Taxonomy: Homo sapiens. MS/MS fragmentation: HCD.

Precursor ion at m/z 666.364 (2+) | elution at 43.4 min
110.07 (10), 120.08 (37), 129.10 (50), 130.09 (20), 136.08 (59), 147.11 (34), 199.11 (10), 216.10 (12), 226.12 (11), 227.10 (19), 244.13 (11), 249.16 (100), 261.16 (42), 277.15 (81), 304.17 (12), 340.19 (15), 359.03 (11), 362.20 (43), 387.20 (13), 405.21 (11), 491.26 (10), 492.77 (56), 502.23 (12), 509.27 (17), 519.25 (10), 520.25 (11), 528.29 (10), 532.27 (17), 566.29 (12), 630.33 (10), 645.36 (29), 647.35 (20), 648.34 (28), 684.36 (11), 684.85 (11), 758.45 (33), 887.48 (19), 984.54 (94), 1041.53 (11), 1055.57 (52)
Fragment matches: 147.11 -> y1, 532.27 -> y4, 645.36 -> y5, 758.45 -> y6, 887.48 -> y7, 984.54 -> y8, 492.77 -> y8 2+, 1055.57 -> y9, 528.29 -> y9 2+, 277.15 -> b2, 129.10 -> y1-H2O, 130.09 -> y1-NH3, 249.16 -> a2, 199.11 -> internal-PE-CO, 227.10 -> internal-PE, 340.19 -> internal-PEL, 136.08 -> imm Y
Sequence: YLAPELLEQQK
Confidence: near certain, 99%
PTMs: none; Backbone bonds with an ion: 7 of 10; Organism: Homo sapiens